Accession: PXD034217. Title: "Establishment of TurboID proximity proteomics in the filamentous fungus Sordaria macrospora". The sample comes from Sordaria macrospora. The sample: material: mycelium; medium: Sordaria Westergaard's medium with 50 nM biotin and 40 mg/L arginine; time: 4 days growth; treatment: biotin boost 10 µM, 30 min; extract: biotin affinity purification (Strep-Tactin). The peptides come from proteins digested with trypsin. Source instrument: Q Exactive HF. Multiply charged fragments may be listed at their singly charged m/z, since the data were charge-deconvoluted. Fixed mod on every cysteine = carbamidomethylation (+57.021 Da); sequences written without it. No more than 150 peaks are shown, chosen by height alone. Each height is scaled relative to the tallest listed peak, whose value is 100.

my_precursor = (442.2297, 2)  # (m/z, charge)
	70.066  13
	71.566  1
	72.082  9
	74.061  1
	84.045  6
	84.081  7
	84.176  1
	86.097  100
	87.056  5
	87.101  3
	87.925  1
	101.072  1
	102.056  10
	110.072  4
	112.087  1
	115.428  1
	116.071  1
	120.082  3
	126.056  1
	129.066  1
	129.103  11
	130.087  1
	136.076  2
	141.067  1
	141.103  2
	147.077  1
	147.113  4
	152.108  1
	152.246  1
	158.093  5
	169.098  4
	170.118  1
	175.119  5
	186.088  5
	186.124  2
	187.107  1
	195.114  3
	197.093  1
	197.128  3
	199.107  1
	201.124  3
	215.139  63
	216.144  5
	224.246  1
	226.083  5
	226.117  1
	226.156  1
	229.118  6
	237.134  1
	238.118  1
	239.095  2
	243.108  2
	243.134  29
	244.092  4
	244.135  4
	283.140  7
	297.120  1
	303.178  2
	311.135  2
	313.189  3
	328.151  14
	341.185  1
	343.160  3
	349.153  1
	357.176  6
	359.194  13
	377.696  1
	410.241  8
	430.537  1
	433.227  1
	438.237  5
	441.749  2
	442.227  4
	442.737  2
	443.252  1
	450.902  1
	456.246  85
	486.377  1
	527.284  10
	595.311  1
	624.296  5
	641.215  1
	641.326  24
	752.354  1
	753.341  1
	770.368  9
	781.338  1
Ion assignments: 147.113 (y1) | 359.194 (y3) | 456.246 (y4) | 527.284 (y5) | 641.326 (y6) | 770.368 (y7) | 243.134 (b2) | 357.176 (b3) | 129.103 (y1-H2O) | 130.087 (y1-NH3) | 341.185 (y3-H2O) | 438.237 (y4-H2O) | 624.296 (y6-NH3) | 752.354 (y7-H2O) | 753.341 (y7-NH3) | 215.139 (a2) | 433.227 (p-H2O 2+) | 141.103 (int. AP-CO) | 158.093 (int. NA-CO) | 169.098 (int. AP) | 186.088 (int. NA) | 195.114 (int. PP) | 226.083 (int. EN-H2O) | 244.092 (int. EN) | 283.140 (int. NAP) | 70.066 (P immonium) | 84.045 (E-H2O immonium) | 84.081 (K-NH3 immonium) | 86.097 (L/I immonium) | 87.056 (N immonium) | 102.056 (E immonium) | 87.101 (L/I immonium isotope) | 216.144 (a2 isotope)
Leading candidate: LENAPPS[Formyl]K, 90%
PTMs: formylation on S7; Formula: C38H62N10O14; Cleavages seen: 6 of 7; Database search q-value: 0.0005; Protein: Biotin carboxylase (SMACR_09567, A0A8S8ZG96); Residues: 31-38; Taxon: Sordaria macrospora; Observed mass: 882.445 Da; Order taken from the database: P6-S7